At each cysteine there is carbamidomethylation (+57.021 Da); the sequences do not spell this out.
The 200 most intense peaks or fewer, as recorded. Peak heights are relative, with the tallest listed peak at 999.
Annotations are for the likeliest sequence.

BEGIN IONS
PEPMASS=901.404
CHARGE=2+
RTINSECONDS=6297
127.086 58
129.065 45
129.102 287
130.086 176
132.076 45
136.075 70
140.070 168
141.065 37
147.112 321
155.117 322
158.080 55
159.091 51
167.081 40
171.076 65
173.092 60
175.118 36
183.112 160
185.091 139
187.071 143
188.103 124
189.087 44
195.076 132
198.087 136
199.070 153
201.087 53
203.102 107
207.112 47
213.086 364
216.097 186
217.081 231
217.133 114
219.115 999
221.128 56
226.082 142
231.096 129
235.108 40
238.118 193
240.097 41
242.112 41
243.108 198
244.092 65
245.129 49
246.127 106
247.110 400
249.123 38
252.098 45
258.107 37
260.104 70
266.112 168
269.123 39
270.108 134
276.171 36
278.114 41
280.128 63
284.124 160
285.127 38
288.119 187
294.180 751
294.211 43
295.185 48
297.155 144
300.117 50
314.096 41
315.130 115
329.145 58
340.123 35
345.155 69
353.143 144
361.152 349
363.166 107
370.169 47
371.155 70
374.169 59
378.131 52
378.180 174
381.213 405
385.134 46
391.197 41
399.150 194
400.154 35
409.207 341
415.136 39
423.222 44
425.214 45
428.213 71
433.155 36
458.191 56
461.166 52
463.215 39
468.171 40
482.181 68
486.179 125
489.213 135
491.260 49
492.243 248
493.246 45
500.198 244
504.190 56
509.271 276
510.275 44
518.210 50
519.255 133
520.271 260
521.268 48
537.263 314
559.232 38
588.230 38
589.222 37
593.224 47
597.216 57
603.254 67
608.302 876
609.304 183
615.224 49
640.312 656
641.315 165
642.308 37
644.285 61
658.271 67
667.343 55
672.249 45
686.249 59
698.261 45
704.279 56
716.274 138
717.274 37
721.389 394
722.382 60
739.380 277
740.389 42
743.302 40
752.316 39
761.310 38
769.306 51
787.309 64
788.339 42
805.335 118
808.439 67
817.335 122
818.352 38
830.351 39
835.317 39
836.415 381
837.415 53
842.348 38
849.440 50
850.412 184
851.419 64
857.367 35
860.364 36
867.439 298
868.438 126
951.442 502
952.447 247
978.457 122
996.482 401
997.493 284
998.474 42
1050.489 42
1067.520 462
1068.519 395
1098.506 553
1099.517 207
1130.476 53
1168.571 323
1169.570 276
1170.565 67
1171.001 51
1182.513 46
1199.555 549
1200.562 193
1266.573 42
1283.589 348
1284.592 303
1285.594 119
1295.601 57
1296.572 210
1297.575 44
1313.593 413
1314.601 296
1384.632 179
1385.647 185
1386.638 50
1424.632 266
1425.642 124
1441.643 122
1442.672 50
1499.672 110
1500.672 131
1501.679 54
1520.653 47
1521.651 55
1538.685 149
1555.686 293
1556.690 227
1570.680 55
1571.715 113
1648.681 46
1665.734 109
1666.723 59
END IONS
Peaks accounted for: y1 = 147.112; y2 = 294.180; y3 = 409.207; y4 = 537.263; y5 = 608.302; y6 = 721.389; y7 = 836.415; y8 = 951.442; y9 = 1098.506; y10 = 1199.555; y11 = 1313.593; y12 = 1441.643; y13 = 1555.686; b2 = 247.110; b3 = 361.152; b4 = 489.213; b5 = 603.254; y1-H2O = 129.102; y1-NH3 = 130.086; y2-H2O = 276.171; y3-H2O = 391.197; y4-H2O = 519.255; y10-NH3 = 1182.513; y11-H2O = 1295.601; y11-NH3 = 1296.572; y12-NH3 = 1424.632; y13-NH3 = 1538.685; b2-CH4SO = 183.112; b3-CH4SO = 297.155; b4-CH4SO = 425.214; a2 = 219.115; internal NT-CO = 188.103; internal NT-H2O = 198.087; internal NT = 216.097; internal TF-CO = 221.128; internal NQ = 243.108; internal QD = 244.092; internal TF = 249.123; internal AQD = 315.130; internal NTF-H2O = 345.155; internal NTF = 363.166; internal FDD = 378.131; internal DIAQ = 428.213; y2 13C = 295.185; y5 13C = 609.304; y7 13C = 837.415; y8 13C = 952.447; y9 13C = 1099.517; y10 13C = 1200.562; y11-NH3 13C = 1297.575; y11 13C = 1314.601; y12-NH3 13C = 1425.642; y13 13C = 1556.690
Best match: M[+15.9949]VNQNTFDDIAQDFK
How sure: 0.99
PTMs: oxidation on M1 | Theoretical neutral mass: 1800.7989 Da | Explained intensity: 44% | Measured neutral mass: 1800.793 Da | Order taken from the database: M1-V2
Probable second peptide in the scan: ETADTDTAEQVMQSFK, charge 2, m/z 900.90; its peaks: b2 = 231.096; y3 = 381.213; y4 = 509.271; b5 = 518.210; y5 = 640.312; y6 = 739.380; y7 = 867.439; y8 = 996.482; y9 = 1067.520; y10 = 1168.571; y11 = 1283.589; y12 = 1384.632; y13 = 1499.672

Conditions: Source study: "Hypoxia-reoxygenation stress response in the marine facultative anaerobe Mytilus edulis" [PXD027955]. The sample is from Mytilus edulis. Experimental condition: material: digestive gland mitochondria; extract: phosphoprotein enrichment; treatment: normoxic control. Digestion: trypsin. The instrument was Q Exactive.